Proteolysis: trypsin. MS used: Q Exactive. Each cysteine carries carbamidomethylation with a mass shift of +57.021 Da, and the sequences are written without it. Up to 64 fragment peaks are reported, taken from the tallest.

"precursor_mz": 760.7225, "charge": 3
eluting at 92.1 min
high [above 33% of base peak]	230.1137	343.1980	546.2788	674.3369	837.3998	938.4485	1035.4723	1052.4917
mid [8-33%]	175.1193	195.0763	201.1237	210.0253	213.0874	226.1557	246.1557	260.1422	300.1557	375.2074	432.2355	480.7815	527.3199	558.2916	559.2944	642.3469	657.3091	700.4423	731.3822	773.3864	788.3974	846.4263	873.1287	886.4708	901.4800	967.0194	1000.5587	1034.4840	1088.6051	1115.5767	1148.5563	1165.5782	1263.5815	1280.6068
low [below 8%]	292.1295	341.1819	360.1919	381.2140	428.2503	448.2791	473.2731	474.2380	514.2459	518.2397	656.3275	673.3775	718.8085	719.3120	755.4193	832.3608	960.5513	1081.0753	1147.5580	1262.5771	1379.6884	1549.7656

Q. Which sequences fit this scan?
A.
* TQIMKEGLVDINTYQNWAR [very high, 99%]

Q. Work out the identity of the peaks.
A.
175.1193,y1
246.1557,y2
432.2355,y3
546.2788,y4
674.3369,y5
837.3998,y6
938.4485,y7
1052.4917,y8
1165.5782,y9
1280.6068,y10
1549.7656,y13
230.1137,b2
343.1980,b3
474.2380,b4
731.3822,b6
788.3974,b7
901.4800,b8
1000.5587,b9
1115.5767,b10
558.2916,b10++
657.3091,y5-NH3
1034.4840,y8-H2O
1035.4723,y8-NH3
518.2397,y8-NH3++
1147.5580,y9-H2O
1148.5563,y9-NH3
1263.5815,y10-NH3
213.0874,b2-NH3
260.1422,MK internal
292.1295,YQ internal
300.1557,EGL internal
428.2503,KEGL internal

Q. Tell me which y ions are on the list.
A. y1, y2, y3, y4, y5, y6, y7, y8, y9, y10 and y13.